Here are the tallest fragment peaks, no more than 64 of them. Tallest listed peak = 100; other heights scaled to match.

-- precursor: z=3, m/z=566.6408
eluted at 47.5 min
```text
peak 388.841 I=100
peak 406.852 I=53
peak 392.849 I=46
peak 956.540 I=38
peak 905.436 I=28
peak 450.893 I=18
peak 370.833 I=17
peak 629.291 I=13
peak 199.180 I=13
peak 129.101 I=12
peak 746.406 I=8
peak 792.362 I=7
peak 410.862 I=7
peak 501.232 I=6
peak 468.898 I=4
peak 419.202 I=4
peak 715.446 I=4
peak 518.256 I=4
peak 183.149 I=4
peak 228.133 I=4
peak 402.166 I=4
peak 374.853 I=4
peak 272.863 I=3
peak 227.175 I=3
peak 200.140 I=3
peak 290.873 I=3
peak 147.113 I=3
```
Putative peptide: [Carbamidomethyl]-VASGEQLPLTQEQIK
Assignment confidence: doubtful
Alternatives: none
Precursor neutral mass: 1696.901 Da
Ion assignments: 956.540 -> y8, 629.291 -> b6, 129.101 -> a1, 746.406 -> y6, 501.232 -> b5, 228.133 -> b2, 402.166 -> internal SGEQ, 200.140 -> a2, 147.113 -> y1

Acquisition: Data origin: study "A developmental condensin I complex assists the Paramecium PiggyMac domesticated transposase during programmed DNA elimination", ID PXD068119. organism=Paramecium tetraurelia. Digestion: trypsin. Acquisition was done on timsTOF Pro 2.